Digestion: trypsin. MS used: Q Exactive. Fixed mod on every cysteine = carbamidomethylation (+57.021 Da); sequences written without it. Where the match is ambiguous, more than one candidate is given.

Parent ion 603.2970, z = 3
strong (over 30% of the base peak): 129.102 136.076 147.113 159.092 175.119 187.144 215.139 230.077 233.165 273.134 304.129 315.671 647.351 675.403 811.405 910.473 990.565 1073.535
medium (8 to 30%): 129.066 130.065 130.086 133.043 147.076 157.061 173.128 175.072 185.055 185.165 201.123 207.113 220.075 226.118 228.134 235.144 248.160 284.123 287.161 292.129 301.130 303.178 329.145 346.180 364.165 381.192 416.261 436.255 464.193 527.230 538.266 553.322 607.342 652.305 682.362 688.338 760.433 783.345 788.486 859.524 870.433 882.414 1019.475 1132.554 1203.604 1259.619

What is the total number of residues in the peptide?
A total of 14 residues.

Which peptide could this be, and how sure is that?
SSFINWYVEEHIQR - 0.99

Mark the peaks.
136.076 = immonium Y; 147.076 = a2; 157.061 = b2-H2O; 159.092 = immonium W; 175.072 = b2; 175.119 = y1; 303.178 = y2; 304.129 = b3-H2O; 416.261 = y3; 464.193 = internal NWY; 553.322 = y4; 682.362 = y5; 811.405 = y6; 910.473 = y7; 1073.535 = y8; 1259.619 = y9
Looks chimeric with: TLMALGSLAVTK, 2+, precursor 602.85. Ions: 147.113 = y1; 215.139 = b2; 248.160 = y2; 346.180 = b3; 675.403 = y7; 788.486 = y8; 859.524 = y9; 990.565 = y10